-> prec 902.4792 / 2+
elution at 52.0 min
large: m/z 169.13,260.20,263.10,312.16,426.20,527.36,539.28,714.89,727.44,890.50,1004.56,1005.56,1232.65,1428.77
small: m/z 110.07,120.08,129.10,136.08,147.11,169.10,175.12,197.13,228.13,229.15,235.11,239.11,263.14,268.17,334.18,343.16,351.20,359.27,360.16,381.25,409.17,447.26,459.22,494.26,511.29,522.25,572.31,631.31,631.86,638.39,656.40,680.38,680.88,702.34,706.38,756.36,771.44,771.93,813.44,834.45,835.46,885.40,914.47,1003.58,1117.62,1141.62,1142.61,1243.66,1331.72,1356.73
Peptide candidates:
  FDIPVDNLYAEPAVLK (0.99)
Modified residues: none
Chemical formula: C85H130N18O25
Calculated monoisotopic mass: 1802.9455 Da
Error: -0.9 ppm
Matched intensity: 69%
Bond coverage: 13 of 15
From protein: Ribose-phosphate pyrophosphokinase 1 (PRPS1, P60891)
Protein positions: 138-153
Taxon: Homo sapiens
Order not fixed by the main ion series: F1-D2, P12-A13
Annotated peaks: {"y(8)+": 890.50, "y(5)+": 527.36, "y(13)++": 714.89, "y(7)+": 727.44, "y(13)+": 1428.77, "b(2)+": 263.10, "internal-PV-CO": 169.13, "internal-PVD": 312.16, "y(11)+": 1232.65, "internal-PVDNL": 539.28, "y(2)+": 260.20, "internal-PVDN": 426.20, "y(10)+": 1117.62, "internal-PAV": 268.17, "a(2)+": 235.11, "Imm-F": 120.08, "y(6)+": 656.40, "internal-PV": 197.13, "y(1)+": 147.11, "y(9)+": 1003.58, "y(12)+": 1331.72, "y(1)-H2O+": 129.10, "internal-PVDNLY": 702.34, "y(3)+": 359.27, "Imm-Y": 136.08, "y(13)-NH3++": 706.38, "internal-NL": 228.13, "internal-PA": 169.10, "internal-PAVL": 381.25, "internal-DNL": 343.16, "y(6)-H2O+": 638.39, "b(5)+": 572.31, "b(8)+": 914.47}

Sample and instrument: Species sampled: Homo sapiens. Ion dissociation was performed by HCD.